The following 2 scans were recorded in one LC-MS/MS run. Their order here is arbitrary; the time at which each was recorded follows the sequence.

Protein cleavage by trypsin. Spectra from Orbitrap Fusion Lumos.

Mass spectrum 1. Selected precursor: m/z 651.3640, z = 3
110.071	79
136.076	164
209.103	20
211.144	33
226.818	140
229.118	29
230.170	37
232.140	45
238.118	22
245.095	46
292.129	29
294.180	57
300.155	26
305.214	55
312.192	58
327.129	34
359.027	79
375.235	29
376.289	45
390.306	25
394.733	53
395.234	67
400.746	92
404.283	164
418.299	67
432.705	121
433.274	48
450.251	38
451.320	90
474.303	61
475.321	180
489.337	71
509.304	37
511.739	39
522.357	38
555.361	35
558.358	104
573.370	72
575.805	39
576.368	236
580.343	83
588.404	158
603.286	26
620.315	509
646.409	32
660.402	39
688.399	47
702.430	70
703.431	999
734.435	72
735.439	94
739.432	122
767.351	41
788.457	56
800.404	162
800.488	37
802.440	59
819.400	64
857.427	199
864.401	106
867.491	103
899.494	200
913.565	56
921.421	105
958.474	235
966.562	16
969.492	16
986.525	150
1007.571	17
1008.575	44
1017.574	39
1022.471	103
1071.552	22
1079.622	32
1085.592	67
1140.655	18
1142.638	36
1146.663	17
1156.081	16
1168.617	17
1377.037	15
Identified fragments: y3 at 375.235 | y4 at 474.303 | y5 at 573.370 | y6 at 688.399 | y7 at 802.440 | y8 at 899.494 | y8^2+ at 450.251 | y9 at 986.525 | y10 at 1085.592 | b1 at 418.299 | b2 at 489.337 | b3 at 576.368 | b4 at 739.432 | b5 at 867.491 | b6 at 966.562 | y5-H2O at 555.361 | y9-NH3 at 969.492 | b3-H2O at 558.358 | a1 at 390.306 | internal PND at 327.129 | immonium Y at 136.076 | tag ion at 305.214
Putative peptide: (tmtpro)-IASYQVSPNDVVSIR, very high
RT (min): 70.6

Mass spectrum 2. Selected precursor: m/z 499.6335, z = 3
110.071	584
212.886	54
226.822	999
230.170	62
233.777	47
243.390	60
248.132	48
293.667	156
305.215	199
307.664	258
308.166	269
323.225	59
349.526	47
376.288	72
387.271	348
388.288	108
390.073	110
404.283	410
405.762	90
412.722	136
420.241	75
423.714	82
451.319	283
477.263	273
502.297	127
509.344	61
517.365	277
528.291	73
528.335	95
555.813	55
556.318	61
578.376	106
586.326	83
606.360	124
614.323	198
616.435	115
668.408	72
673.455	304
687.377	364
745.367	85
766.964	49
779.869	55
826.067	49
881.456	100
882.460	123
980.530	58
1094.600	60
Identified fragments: y3 at 387.271 | y4 at 502.297 | y6 at 687.377 | y7^2+ at 412.722 | y8 at 881.456 | y9 at 980.530 | b1 at 404.283 | b2 at 517.365 | b3 at 616.435 | b4 at 673.455 | b5^2+ at 405.762 | b8^2+ at 555.813 | a1 at 376.288 | immonium H at 110.071 | tag ion at 305.215 | b8^2+ isotope at 556.318
Putative peptide: (tmtpro)-VIVGHGQN(deam)LVR, very high
RT (min): 51.6